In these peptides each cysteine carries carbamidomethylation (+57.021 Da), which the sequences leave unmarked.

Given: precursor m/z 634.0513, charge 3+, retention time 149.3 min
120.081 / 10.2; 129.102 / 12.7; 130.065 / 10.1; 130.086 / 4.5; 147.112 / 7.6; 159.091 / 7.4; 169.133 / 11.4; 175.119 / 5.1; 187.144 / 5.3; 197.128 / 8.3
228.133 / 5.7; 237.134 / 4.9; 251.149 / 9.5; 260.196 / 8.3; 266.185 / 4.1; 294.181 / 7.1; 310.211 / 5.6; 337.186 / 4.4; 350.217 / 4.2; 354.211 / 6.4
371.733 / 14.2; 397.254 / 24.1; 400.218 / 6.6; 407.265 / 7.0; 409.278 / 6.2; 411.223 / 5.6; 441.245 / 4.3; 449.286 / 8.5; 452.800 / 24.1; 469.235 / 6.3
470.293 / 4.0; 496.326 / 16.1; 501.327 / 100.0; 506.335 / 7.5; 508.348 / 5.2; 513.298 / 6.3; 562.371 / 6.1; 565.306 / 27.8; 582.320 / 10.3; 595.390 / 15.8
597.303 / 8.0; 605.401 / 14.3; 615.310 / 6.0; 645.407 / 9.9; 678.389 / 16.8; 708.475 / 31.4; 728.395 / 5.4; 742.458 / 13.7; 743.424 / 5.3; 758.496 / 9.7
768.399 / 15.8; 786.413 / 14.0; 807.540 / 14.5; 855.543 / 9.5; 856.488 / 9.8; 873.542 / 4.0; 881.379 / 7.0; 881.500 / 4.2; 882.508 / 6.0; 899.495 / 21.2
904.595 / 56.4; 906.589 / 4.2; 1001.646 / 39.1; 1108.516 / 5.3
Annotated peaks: 129.102 (y1-H2O) | 130.086 (y1-NH3) | 147.112 (y1) | 159.091 (imm. W) | 169.133 (int. PV-CO) | 197.128 (int. PV) | 237.134 (int. VH) | 251.149 (int. HL) | 260.196 (y2) | 294.181 (int. PPV) | 310.211 (int. PVL) | 350.217 (int. VHL) | 397.254 (y3) | 400.218 (b3) | 407.265 (int. LPPV) | 409.278 (int. PVLV) | 441.245 (b7-H2O²⁺) | 449.286 (int. LVVH) | 452.800 (y8²⁺) | 496.326 (y4) | 501.327 (y9²⁺) | 506.335 (int. PPVLV) | 508.348 (int. PVLVV) | 513.298 (b4) | 595.390 (y5) | 605.401 (int. PPVLVV) | 645.407 (int. PVLVVH) | 708.475 (y6) | 742.458 (y13-NH3²⁺) | 768.399 (b6-H2O) | 786.413 (b6) | 807.540 (y7) | 899.495 (b7) | 904.595 (y8) | 1001.646 (y9)
Candidates: {"(carb)-KLDLWSLPPVLVVHLK": "99%"}
PTMs: carbamylation on the N-terminus; Theoretical neutral mass: 1899.1346 Da; Error: -1.3 ppm; Bond coverage: 12 of 15; From protein: Ubiquitin carboxyl-terminal hydrolase 15 (USP15, Q9Y4E8)

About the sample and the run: The sample originates from Homo sapiens. The sample: run type: fraction series; strain: HEK293; material: cells; dose: 1 mg peptide; fraction: 06. The digesting enzyme was trypsin. The peptide ions were fragmented by HCD.